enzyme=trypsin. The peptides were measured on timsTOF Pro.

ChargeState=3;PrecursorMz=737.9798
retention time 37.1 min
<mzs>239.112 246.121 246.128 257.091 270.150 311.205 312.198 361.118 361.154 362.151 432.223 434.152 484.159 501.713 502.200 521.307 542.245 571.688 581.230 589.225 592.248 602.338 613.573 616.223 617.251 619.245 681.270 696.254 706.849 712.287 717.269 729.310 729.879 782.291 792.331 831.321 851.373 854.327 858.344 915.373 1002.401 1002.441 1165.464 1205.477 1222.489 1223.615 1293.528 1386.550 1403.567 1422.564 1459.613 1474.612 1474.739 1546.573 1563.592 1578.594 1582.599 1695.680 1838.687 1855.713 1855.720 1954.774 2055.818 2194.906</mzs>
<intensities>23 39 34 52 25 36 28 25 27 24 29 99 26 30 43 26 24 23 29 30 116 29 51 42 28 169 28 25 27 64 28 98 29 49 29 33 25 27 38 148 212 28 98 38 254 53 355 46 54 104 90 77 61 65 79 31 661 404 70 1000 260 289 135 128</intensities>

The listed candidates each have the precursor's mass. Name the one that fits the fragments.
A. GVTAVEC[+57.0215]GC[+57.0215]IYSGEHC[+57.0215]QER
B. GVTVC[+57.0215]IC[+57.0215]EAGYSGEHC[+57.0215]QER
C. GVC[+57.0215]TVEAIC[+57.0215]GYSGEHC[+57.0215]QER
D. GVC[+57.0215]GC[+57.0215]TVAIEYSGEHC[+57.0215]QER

B
Series b and y, matched ions: 10 for A, 16 for B, 11 for C and 9 for D.

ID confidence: near certain
Fragment assignments: {"1855.713": "y15", "1582.599": "y13", "1695.680": "y14", "1293.528": "y11", "1954.774": "y16", "1222.489": "y10", "1002.401": "y8", "915.373": "y7", "2055.818": "y17", "592.248": "y4", "1422.564": "y12", "434.152": "internal C[+57.0215]IC[+57.0215]", "729.310": "y5", "1165.464": "y9", "1838.687": "y15-NH3", "712.287": "y5-NH3", "858.344": "y6", "1205.477": "y10-NH3", "501.713": "y8^2+", "432.223": "y3", "361.154": "internal TVC[+57.0215]", "484.159": "internal GEHC[+57.0215]", "361.118": "internal C[+57.0215]EA"}